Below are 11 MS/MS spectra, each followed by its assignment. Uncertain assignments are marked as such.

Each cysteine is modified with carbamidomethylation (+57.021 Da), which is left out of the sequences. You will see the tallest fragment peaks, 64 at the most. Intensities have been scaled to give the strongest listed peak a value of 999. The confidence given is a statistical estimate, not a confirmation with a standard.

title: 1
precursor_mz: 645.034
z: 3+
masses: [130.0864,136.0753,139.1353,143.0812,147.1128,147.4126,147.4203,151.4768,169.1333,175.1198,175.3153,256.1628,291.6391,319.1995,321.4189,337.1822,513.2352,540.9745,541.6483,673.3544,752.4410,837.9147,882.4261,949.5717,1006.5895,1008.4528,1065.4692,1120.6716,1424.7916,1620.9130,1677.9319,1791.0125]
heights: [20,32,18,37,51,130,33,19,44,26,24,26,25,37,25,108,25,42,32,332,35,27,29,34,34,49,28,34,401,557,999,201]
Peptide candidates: {"AALGPVGLRPVSAAPGAETAK": 0.90}
Intensity explained: 79%
Measured neutral mass: 1932.080 Da
Termini: one end was not made by the enzyme
Interpreted peaks: 130.0864 (y1-NH3); 143.0812 (b2); 147.1128 (y1); 256.1628 (b3); 319.1995 (y3); 337.1822 (y7 2+); 673.3544 (y7); 1424.7916 (y15); 1620.9130 (y17); 1677.9319 (y18); 1791.0125 (y19)

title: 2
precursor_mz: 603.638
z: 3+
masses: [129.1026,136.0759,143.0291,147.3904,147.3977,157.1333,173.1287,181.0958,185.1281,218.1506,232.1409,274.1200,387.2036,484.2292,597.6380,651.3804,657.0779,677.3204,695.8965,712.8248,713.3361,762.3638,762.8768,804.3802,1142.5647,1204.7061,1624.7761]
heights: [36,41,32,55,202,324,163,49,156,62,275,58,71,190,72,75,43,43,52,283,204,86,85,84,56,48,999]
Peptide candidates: {"AITVANQIRDQDHN[Deamidated]GR": 0.90}
Intensity explained: 65%
Measured neutral mass: 1807.892 Da
Interpreted peaks: 157.1333 (a2); 185.1281 (b2); 232.1409 (y2); 484.2292 (y4); 597.6380 (parent-H2O 3+); 677.3204 (y11 2+); 712.8248 (y12 2+); 762.3638 (y13 2+); 804.3802 (y14-NH3 2+); 1624.7761 (y14)

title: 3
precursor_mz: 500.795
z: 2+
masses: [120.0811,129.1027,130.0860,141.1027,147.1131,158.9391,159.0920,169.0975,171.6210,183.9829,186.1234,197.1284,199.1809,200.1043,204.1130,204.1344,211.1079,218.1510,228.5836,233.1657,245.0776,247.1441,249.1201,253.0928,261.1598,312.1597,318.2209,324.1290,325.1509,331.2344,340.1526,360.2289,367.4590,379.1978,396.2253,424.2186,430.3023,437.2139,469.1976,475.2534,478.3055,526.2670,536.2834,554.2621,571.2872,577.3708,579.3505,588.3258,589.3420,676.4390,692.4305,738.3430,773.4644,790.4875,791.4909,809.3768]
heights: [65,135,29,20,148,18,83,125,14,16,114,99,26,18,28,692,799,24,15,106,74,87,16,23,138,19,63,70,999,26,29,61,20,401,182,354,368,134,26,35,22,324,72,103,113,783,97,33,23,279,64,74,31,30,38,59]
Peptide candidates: {"LN[Ammonia-loss]NVFIIGK": 0.70, "another sequence or form": 0.30}
Measured neutral mass: 999.575 Da
Interpreted peaks: 120.0811 (F immonium); 129.1027 (y1-H2O); 130.0860 (y1-NH3); 147.1131 (y1); 186.1234 (y2-H2O); 204.1344 (y2); 211.1079 (b2); 233.1657 (internal FI-CO); 247.1441 (internal VF); 261.1598 (internal FI); 325.1509 (b3); 360.2289 (internal VFI); 396.2253 (a4); 424.2186 (b4); 430.3023 (y4); 554.2621 (b5-NH3); 571.2872 (b5); 577.3708 (y5); 676.4390 (y6); 790.4875 (y7)

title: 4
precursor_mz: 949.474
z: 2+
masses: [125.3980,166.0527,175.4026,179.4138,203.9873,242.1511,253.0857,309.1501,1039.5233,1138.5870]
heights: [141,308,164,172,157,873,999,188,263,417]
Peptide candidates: {"LQLSMESIHVPDPVVSM[Oxidation]": 0.90}
Intensity explained: 78%
Measured neutral mass: 1896.933 Da
Termini: one end was not made by the enzyme
Interpreted peaks: 166.0527 (y1); 242.1511 (b2); 253.0857 (y2); 1039.5233 (b9); 1138.5870 (b10)

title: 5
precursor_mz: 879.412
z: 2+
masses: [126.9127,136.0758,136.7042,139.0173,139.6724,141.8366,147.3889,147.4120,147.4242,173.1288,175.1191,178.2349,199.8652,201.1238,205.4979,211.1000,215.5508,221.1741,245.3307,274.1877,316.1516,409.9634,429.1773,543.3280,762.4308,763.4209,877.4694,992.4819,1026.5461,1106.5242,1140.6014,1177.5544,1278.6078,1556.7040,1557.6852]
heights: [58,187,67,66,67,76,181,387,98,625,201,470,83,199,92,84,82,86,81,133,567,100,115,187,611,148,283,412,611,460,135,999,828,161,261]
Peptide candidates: {"TVDYTANDDGFNAVVR selected as M+1": 0.99}
Intensity explained: 58%
Measured neutral mass: 1756.809 Da (M+1 peak)
Interpreted peaks: 136.0758 (Y immonium); 173.1288 (a2); 175.1191 (y1); 201.1238 (b2); 274.1877 (y2); 316.1516 (b3); 762.4308 (y7); 992.4819 (y9); 1106.5242 (y10); 1177.5544 (y11); 1278.6078 (y12); 1556.7040 (y14)

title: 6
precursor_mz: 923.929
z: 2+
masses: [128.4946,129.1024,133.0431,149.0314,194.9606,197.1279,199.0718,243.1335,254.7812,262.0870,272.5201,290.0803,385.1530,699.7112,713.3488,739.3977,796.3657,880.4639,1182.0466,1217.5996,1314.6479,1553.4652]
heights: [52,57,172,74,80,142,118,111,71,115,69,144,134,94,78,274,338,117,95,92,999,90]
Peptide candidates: {"EICEPVYSEPIHNMK selected as M+1": 0.90}
Intensity explained: 66%
Measured neutral mass: 1845.843 Da (M+1 peak)
Interpreted peaks: 129.1024 (y1-H2O); 133.0431 (C(cam) immonium); 197.1279 (internal PV); 243.1335 (b2); 262.0870 (internal CE-CO); 290.0803 (internal CE); 385.1530 (b3-H2O); 713.3488 (y12-H2O 2+); 739.3977 (y6); 1217.5996 (y10); 1314.6479 (y11)

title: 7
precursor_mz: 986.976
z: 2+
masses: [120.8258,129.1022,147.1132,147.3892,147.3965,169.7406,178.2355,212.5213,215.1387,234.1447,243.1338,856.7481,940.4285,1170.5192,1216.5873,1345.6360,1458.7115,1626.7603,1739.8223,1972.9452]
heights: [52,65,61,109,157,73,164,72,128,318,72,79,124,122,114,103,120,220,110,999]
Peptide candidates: {"EINSALEYLDGEGAAALSK + a sodium ion in place of a proton (+21.982 Da) (site open)": 0.40, "another sequence or form": 0.60}
Measured neutral mass: 1971.937 Da
Interpreted peaks: 129.1022 (y1-H2O); 147.1132 (y1); 215.1387 (a2); 234.1447 (y2); 243.1338 (b2); 940.4285 (y10); 1170.5192 (b10); 1216.5873 (y12); 1345.6360 (y13); 1458.7115 (y14); 1739.8223 (b17); 1972.9452 (parent)

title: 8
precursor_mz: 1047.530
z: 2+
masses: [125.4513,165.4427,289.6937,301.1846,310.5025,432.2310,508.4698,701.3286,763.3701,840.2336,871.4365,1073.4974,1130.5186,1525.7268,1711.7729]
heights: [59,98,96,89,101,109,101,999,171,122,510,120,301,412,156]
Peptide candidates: {"IGIVGEPGLQGSN[Deamidated]GIPGDMGPK": 0.90}
Intensity explained: 83%
Measured neutral mass: 2093.045 Da
Interpreted peaks: 301.1846 (y3); 432.2310 (y4); 701.3286 (y7); 763.3701 (y16 2+); 871.4365 (y9); 1073.4974 (y11); 1130.5186 (y12); 1525.7268 (y16); 1711.7729 (y18)

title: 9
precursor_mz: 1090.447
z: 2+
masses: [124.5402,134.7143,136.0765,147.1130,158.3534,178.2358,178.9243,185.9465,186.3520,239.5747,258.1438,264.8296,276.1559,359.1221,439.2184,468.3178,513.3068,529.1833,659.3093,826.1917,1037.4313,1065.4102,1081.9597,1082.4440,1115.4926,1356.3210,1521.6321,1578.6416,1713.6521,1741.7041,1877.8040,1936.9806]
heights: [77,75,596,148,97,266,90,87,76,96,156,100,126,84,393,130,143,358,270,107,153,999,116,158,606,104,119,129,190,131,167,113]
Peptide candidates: {"CRN[Ammonia-loss]DNTYGTPTEEGYYEK": 0.35, "another sequence or form": 0.65}
Measured neutral mass: 2178.879 Da
Interpreted peaks: 136.0765 (Y immonium); 147.1130 (y1); 258.1438 (y2-H2O); 276.1559 (y2); 439.2184 (y3); 529.1833 (b4); 659.3093 (y5); 1065.4102 (b9); 1115.4926 (y9)

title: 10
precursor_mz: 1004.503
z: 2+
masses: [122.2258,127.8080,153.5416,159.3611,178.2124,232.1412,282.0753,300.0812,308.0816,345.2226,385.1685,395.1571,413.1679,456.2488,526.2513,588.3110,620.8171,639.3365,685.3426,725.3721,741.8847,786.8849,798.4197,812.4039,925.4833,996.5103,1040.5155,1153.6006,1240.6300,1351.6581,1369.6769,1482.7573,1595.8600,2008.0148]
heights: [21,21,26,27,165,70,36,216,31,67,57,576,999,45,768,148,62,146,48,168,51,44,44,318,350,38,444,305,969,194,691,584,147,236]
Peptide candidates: {"DN[Ammonia-loss]SLLLESLDLSHNEIGR": 0.60, "DN[Ammonia-loss]SILLESLDLSHNEIGR": 0.15, "another sequence or form": 0.25}
Leucine and isoleucine cannot be told apart here.
Measured neutral mass: 2006.991 Da
Interpreted peaks, assuming the first: 232.1412 (y2); 282.0753 (b3-H2O); 300.0812 (b3); 345.2226 (y3); 395.1571 (b4-H2O); 413.1679 (b4); 526.2513 (b5); 588.3110 (y5); 620.8171 (y11 2+); 639.3365 (b6); 685.3426 (y12 2+); 725.3721 (y6); 741.8847 (y13 2+); 798.4197 (y14 2+); 812.4039 (y7); 925.4833 (y8); 1040.5155 (y9); 1153.6006 (y10); 1240.6300 (y11); 1351.6581 (y12-H2O); 1369.6769 (y12); 1482.7573 (y13); 1595.8600 (y14); 2008.0148 (parent)

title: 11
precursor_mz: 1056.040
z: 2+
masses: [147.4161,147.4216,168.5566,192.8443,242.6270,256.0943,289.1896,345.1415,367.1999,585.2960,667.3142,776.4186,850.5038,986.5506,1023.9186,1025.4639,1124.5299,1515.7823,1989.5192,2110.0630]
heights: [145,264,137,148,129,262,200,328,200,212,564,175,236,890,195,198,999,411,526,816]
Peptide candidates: {"DSAAIHDESVVPISSEALAAK selected as M+1": 0.90}
Intensity explained: 61%
Measured neutral mass: 2110.065 Da (M+1 peak)
Interpreted peaks: 256.0943 (b3-H2O); 289.1896 (y3); 345.1415 (b4); 776.4186 (y8); 986.5506 (y10); 1025.4639 (b10); 1124.5299 (b11); 1515.7823 (y15); 2110.0630 (parent)

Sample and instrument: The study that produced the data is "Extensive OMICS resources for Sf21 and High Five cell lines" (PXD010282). Species in the dataset: Spodoptera frugiperda and Trichoplusia ni. Digestion enzyme: trypsin. Fragment m/z values are singly charged equivalents where a charge could be assigned, and as recorded otherwise.